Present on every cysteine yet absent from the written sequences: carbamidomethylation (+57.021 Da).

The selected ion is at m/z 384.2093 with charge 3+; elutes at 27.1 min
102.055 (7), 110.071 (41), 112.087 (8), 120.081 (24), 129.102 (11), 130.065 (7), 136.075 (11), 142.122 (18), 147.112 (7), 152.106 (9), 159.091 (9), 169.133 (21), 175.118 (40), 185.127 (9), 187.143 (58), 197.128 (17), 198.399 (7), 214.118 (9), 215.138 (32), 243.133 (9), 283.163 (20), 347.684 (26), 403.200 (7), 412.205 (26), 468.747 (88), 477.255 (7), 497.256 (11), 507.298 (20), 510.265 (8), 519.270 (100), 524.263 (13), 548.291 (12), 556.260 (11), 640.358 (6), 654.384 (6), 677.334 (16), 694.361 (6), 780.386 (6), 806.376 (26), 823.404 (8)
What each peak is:
175.118: y1 +R
283.163: y4 2+ +AYR
694.361: y5 +E
347.684: y5 2+
823.404: y6 +E
412.205: y6 2+
468.747: y7 2+ +L
519.270: y8 2+ +T
215.138: b2 +LT
477.255: y3-NH3
548.291: y4-NH3
677.334: y5-NH3
806.376: y6-NH3
403.200: y6-H2O 2+
510.265: y8-H2O 2+
197.128: b2-H2O
187.143: a2
243.133: int. LE
102.055: imm(E)
112.087: imm(R-NH3)
136.075: imm(Y)
Sequence: LTLEEAYRR
Certainty: secure, 99%
Lower-ranked matches: -
Chemical formula: C50H83N15O16
Calculated mass: 1149.6142 Da
Error: -7.1 ppm
Matched intensity: 68%
Bond coverage: 6 of 8
Source protein: CDK5 regulatory subunit-associated protein 2 (CDK5RAP2, Q96SN8)
Species: Homo sapiens
Neutral mass: 1149.606 Da
Order not fixed by the main ion series: A6-R8

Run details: Sampled organism(s): Homo sapiens. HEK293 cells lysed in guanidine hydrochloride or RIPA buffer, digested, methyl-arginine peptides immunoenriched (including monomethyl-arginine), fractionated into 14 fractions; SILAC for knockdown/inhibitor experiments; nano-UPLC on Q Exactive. Experimental condition: strain: HEK293; material: cells; extract: total proteome; method: SILAC labelling; fraction: 12. The sample was digested using trypsin. Ions fragmented via HCD.